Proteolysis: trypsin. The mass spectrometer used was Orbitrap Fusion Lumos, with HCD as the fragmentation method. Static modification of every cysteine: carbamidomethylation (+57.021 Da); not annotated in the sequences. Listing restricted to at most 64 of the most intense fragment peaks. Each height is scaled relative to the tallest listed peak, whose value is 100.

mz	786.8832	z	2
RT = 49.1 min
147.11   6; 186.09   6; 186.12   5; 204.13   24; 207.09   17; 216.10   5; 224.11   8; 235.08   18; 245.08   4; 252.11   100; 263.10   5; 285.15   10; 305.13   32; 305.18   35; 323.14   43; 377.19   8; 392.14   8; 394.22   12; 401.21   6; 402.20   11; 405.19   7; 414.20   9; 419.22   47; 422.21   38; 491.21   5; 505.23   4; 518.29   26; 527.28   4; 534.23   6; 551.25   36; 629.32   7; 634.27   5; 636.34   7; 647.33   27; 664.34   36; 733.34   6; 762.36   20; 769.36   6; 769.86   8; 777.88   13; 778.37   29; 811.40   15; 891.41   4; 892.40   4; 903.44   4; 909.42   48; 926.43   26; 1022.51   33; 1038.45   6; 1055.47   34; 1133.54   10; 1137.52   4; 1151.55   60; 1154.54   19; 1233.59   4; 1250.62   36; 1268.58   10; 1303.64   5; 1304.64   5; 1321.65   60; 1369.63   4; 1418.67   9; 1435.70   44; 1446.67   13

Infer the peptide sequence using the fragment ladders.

With a charge of 2+, the precursor at m/z 786.8832 amounts to 1571.752 Da as a neutral molecule.

The y-ion series, read from the C-terminus, with a start of 19.018 (water plus a proton):
y1 147.11: +128.09 = K
y2 204.13: +57.02 = G
y3 305.18: +101.05 = T
y4 419.22: +114.04 = N
y5 518.29: +99.07 = V
y6 647.33: +129.04 = E
y7 762.36: +115.03 = D
y8 909.42: +147.06 = F
y9 1022.51: +113.09 = L/I
y10 1151.55: +129.04 = E
y11 1250.62: +99.07 = V
y12 1321.65: +71.03 = A
y13 1435.70: +114.05 = N
From the last y ion to the whole peptide (MH+): 137.06 = H

In the b series, reading runs from the N-terminus and begins at a proton (1.007):
b2 252.11: +251.10 = a gap (could be H + N, in either order)
b3 323.14: +71.03 = A
b4 422.21: +99.07 = V
b5 551.25: +129.04 = E
b6 664.34: +113.09 = L/I
b7 811.40: +147.06 = F
b8 926.43: +115.03 = D
b9 1055.47: +129.04 = E
b10 1154.54: +99.07 = V
b11 1268.58: +114.04 = N
b12 1369.63: +101.05 = T
From the last b ion to the whole peptide (MH+ - H2O): 185.12 = a gap (could be G + K, in either order)

The matched sequence, HNAVEIFDEVNTGK, has a theoretical mass of 1571.758 Da. The mass differences alone cannot distinguish L from I.

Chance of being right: 99%
Peak labels: 252.11 (b2), 1151.55 (y10), 1321.65 (y12), 909.42 (y8), 419.22 (y4), 1435.70 (y13), 323.14 (b3), 422.21 (b4), 551.25 (b5), 664.34 (b6), 1250.62 (y11), 305.18 (y3), 1055.47 (b9), 1022.51 (y9), 305.13 (b3-H2O), 778.37 (prec-NH3^2), 647.33 (y6), 518.29 (y5), 926.43 (b8), 204.13 (y2), 762.36 (y7), 1154.54 (b10), 235.08 (b2-NH3), 811.40 (b7), 777.88 (prec-H2O^2), 394.22 (a4), 402.20 (y4-NH3), 1268.58 (b11), 285.15 (internal-NAV), 1133.54 (y10-H2O), 1418.67 (y13-NH3), 414.20 (internal-NAVE), 224.11 (a2), 392.14 (internal-FDE), 629.32 (y6-H2O), 405.19 (b4-NH3), 636.34 (a6), 147.11 (y1), 534.23 (b5-NH3), 1038.45 (b9-NH3), 401.21 (y4-H2O), 186.09 (internal-NA), 1304.64 (y12-NH3), 263.10 (internal-FD), 216.10 (internal-NT), 186.12 (y2-H2O), 1303.64 (y12-H2O), 491.21 (internal-FDEV), 892.40 (y8-NH3), 1137.52 (b10-NH3), 505.23 (internal-EIFD), 1369.63 (b12), 891.41 (y8-H2O), 245.08 (internal-DE), 1233.59 (y11-NH3)